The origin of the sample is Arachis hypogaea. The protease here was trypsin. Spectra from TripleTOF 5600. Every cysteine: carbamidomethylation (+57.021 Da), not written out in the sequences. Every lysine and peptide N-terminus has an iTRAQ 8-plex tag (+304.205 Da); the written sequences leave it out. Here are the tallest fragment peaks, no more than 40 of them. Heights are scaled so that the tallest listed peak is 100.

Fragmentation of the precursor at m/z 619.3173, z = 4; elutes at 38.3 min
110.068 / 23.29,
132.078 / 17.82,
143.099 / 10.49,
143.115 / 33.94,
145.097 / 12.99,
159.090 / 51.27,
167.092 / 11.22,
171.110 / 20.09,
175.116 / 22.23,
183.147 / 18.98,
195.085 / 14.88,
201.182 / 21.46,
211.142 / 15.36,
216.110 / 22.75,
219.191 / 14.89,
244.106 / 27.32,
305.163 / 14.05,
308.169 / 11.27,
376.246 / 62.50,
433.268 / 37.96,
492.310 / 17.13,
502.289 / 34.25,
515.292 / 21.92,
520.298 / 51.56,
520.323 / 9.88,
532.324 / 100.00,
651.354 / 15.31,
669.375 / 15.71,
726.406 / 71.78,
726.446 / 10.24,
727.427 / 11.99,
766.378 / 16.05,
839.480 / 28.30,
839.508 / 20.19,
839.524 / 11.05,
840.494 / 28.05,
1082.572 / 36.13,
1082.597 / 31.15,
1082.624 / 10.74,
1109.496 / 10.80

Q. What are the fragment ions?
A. y1 +R at 175.116, y4 +PIF at 532.324, y5 +H at 669.375, y6 +G at 726.406, y7 +L at 839.480, y9 +GW at 1082.597, b1 +A at 376.246, b2 +G at 433.268, b3 +S at 520.298, b4 +M at 651.354, b5 +D at 766.378, b9 at 1109.496, y2-NH3 at 305.163, y4-NH3 at 515.292, b3-H2O at 502.289, a3 at 492.310, int. GH-CO at 167.092, int. GI at 171.110, int. PI-CO at 183.147, int. GH at 195.085, int. PI at 211.142, int. GW at 244.106, int. LGH at 308.169, imm H at 110.068, imm W at 159.090

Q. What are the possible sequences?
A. AGSMDNGDGIAVGWLGHPIFR 0.99

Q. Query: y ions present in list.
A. y1, y4, y5, y6, y7 and y9.

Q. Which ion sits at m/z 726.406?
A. It is y6 at m/z 726.406: the last 6 residues (GHPIFR), charge 1+.

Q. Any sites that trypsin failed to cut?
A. No missed cleavages.